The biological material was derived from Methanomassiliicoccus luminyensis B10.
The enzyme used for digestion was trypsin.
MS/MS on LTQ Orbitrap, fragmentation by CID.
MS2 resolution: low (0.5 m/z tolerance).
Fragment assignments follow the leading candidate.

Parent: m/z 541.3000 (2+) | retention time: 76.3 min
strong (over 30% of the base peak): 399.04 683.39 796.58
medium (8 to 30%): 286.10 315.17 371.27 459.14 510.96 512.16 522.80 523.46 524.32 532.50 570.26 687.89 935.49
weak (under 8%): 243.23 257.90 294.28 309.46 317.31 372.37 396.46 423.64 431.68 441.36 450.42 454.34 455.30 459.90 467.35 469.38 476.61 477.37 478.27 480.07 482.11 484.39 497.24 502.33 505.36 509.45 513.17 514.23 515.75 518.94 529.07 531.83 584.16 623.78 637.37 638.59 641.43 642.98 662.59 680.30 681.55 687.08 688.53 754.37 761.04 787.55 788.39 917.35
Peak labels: y2 +FK at 294.28; y3 +F at 441.36; y4 +E at 570.26; y5 +L at 683.39; y6 +I at 796.58; b3 +DGL at 286.10; b5 +IL at 512.16; b6 +E at 641.43; b8 +FF at 935.49; b8-H2O at 917.35; y6(2+) or b4 at 399.04; precursor-H2O(2+) at 532.50; b5 13C at 513.17
Likeliest peptide: DGLILEFFK
Confidence: 99%
Modified residues: none; Share of listed intensity explained: 50%; Bonds covered: 6 of 8; Protein: A-type ATP synthase subunit D (atpD, R9T3X9); Position in protein: 35-43; Residues the ladder does not order: D1-L3